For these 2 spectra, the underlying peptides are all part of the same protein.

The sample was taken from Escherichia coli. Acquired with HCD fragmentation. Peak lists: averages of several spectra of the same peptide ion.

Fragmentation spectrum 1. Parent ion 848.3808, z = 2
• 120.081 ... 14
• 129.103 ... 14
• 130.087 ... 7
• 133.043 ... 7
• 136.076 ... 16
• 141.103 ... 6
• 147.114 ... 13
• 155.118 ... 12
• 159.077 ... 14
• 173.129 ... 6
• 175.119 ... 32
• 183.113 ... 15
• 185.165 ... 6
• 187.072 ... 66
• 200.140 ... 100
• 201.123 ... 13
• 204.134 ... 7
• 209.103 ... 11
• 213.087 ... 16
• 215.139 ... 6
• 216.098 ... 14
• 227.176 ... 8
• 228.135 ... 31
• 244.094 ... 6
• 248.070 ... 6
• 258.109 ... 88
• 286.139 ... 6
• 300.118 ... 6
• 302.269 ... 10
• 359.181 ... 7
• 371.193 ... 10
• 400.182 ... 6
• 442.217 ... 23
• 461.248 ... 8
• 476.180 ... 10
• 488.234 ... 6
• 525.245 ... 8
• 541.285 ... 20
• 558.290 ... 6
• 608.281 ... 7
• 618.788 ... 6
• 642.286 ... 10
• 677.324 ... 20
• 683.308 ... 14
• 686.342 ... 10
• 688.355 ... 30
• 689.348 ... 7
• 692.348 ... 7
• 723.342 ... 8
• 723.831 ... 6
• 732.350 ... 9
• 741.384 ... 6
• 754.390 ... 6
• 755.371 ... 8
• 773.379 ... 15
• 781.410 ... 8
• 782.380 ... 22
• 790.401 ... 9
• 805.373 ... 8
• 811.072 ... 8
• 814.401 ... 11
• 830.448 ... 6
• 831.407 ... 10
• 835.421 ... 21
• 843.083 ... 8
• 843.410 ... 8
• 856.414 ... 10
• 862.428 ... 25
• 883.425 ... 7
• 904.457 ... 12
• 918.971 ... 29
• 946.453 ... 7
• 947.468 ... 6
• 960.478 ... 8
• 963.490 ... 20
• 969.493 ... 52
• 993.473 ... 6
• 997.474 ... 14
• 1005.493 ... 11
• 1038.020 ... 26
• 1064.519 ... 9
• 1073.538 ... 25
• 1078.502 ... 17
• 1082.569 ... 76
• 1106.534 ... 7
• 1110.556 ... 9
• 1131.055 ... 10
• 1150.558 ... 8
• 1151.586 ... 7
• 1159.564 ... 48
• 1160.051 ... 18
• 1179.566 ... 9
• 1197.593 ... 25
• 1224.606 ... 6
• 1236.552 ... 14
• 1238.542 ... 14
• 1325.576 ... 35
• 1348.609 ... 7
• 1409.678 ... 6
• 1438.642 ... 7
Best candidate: DAALSC[Carbamidomethyl]DQFFVNH[Oxidation]R - 99%
What each peak is: 120.081 -> imm F, 133.043 -> imm C(cam), 159.077 -> a2, 175.119 -> y1, 187.072 -> b2, 258.109 -> b3, 371.193 -> b4, 442.217 -> y3, 476.180 -> LSC[Carbamidomethyl]D internal, 541.285 -> y4, 688.355 -> y5, 689.348 -> y5 13C, 835.421 -> y6, 946.453 -> y7-NH3, 947.468 -> y7-NH3 13C, 963.490 -> y7, 1078.502 -> y8, 1236.552 -> b11-H2O, 1238.542 -> y9, 1325.576 -> y10, 1438.642 -> y11

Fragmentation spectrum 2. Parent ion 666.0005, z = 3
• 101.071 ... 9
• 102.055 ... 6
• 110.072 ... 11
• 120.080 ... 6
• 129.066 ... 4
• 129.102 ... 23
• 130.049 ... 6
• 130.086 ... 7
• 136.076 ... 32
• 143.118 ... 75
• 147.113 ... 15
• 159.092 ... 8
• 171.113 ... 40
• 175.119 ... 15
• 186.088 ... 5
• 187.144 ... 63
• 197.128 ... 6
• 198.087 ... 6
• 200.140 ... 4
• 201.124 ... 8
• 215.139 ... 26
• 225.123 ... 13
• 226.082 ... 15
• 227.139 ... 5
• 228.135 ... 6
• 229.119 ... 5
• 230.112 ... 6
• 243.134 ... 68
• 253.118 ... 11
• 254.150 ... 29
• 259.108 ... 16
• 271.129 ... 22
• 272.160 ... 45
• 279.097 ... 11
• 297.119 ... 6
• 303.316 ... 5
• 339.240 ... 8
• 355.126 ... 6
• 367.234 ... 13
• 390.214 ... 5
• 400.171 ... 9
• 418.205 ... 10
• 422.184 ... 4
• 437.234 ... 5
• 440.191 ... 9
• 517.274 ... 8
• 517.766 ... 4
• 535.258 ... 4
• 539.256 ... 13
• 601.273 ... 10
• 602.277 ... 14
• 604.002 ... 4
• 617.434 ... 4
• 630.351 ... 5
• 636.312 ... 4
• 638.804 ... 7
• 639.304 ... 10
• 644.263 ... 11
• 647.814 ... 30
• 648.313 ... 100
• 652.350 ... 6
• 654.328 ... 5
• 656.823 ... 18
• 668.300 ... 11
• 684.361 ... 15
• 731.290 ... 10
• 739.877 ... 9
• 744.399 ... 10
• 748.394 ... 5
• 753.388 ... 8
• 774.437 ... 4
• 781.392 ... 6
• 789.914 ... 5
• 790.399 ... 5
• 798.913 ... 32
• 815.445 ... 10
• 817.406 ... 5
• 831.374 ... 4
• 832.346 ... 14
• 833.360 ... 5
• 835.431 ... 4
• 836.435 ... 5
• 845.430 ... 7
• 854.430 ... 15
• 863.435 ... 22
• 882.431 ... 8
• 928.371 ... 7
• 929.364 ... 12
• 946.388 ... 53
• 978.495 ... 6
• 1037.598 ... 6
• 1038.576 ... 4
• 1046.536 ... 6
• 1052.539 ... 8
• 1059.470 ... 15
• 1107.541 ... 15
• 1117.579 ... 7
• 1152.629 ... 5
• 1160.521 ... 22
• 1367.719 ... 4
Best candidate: [Acetyl]-DLETQSQDGTFDKLTKK - 99%
What each peak is: 101.071 -> imm Q, 102.055 -> imm E, 120.080 -> imm F, 129.102 -> y1-H2O, 130.049 -> a1, 130.086 -> y1-NH3, 147.113 -> y1, 243.134 -> a2, 253.118 -> b2-H2O, 271.129 -> b2, 400.171 -> b3, 617.434 -> y5, 684.361 -> y12 2+, 739.877 -> y13-NH3 2+, 748.394 -> y13 2+, 789.914 -> y14-H2O 2+, 790.399 -> y14-NH3 2+, 798.913 -> y14 2+, 854.430 -> y15-H2O 2+, 863.435 -> y15 2+, 1037.598 -> y9, 1152.629 -> y10, 1367.719 -> y12

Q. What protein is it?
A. Small ribosomal subunit protein uS2 (rpsB, P0A7V0).

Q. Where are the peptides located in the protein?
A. DAALSCDQFFVNHR (82-95), DLETQSQDGTFDKLTKK (116-132).

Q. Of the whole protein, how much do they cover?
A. 13% (31 of 241 residues).